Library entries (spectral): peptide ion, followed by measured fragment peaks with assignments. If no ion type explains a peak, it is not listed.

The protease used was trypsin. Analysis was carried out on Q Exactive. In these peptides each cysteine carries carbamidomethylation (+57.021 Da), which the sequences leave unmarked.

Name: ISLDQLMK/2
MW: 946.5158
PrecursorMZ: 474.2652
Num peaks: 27
84.082 2 imm K-NH3
86.097 100 imm L/I
101.072 3 imm Q
130.087 2 y1-NH3+
147.113 6 y1+
173.129 18 a2+
183.113 2 b2-H2O+
201.124 13 b2+
244.093 8 internal-DQ
260.143 1 y2-H2O+
278.154 8 y2+
316.151 4 internal-SLD
357.177 16 internal-LDQ
391.236 6 y3+
444.210 8 internal-SLDQ
470.263 4 internal-LDQL
501.289 3 y4-H2O+
502.269 5 y4-NH3+
519.297 6 y4+
529.301 2 a5+
539.286 3 b5-H2O+
540.269 2 b5-NH3+
557.293 6 b5+
634.322 14 y5+
747.407 18 y6+
816.429 1 y7-H2O+
834.439 37 y7+
How sure: 99%

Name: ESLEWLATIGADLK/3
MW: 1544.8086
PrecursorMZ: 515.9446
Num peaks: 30
129.103 21 y1-H2O+
130.087 11 y1-NH3+
147.113 22 y1+
159.092 26 imm W
187.144 23 internal-TI-CO
199.071 7 b2-H2O+
215.139 9 internal-TI
243.134 14 internal-LE
244.093 25 internal-GAD
260.197 42 y2+
288.134 9 internal-EW-CO
298.118 7 internal-EW-H2O
312.155 18 b3-H2O+
316.129 15 internal-EW
330.166 8 b3+
357.177 16 internal-IGAD
375.224 10 y3+
411.202 8 internal-LEW-H2O
429.213 7 internal-LEW
441.198 16 b4-H2O+
446.262 8 y4+
459.209 9 b4+
503.283 100 y5+
616.368 41 y6+
627.278 18 b5-H2O+
645.288 8 b5+
717.415 41 y7+
770.441 24 y8-H2O+
788.453 33 y8+
883.524 13 y9-H2O+
How sure: 99%

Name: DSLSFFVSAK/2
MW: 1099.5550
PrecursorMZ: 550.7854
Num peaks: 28
84.081 8 imm K-NH3
86.097 100 imm L/I
88.040 4 a1+
120.081 23 imm F
129.103 12 y1-H2O+
130.086 7 y1-NH3+
147.113 14 y1+
175.071 24 a2+
185.056 5 b2-H2O+
201.124 8 y2-NH3+
203.066 15 b2+
207.113 5 internal-SF-CO
218.150 9 y2+
219.149 3 internal-FV-CO
235.108 15 internal-SF
247.144 3 internal-FV
267.149 3 internal-FF-CO
295.143 7 internal-FF
298.139 16 b3-H2O+
305.182 38 y3+
382.176 23 internal-SFF
385.172 3 b4-H2O+
404.250 19 y4+
481.245 4 internal-SFFV
698.385 27 y6+
767.406 4 y7-H2O+
785.420 66 y7+
898.505 14 y8+
How sure: 99%

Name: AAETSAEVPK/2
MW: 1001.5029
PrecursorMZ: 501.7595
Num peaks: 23
70.065 12 imm P
72.082 10 imm V
84.045 11 imm E-H2O
84.082 36 imm K-NH3
102.055 17 imm E
115.087 42 a2+
129.103 100 y1-H2O+
130.087 18 y1-NH3+
143.082 39 b2+
147.113 30 y1+
201.087 12 internal-AE
226.156 9 y2-H2O+
244.166 63 y2+
272.125 10 b3+
288.119 10 internal-SAE
343.235 12 y3+
389.167 11 internal-AETS
472.276 6 y4+
543.314 10 y5+
630.347 20 y6+
731.393 23 y7+
842.426 6 y8-H2O+
860.436 11 y8+
How sure: 99%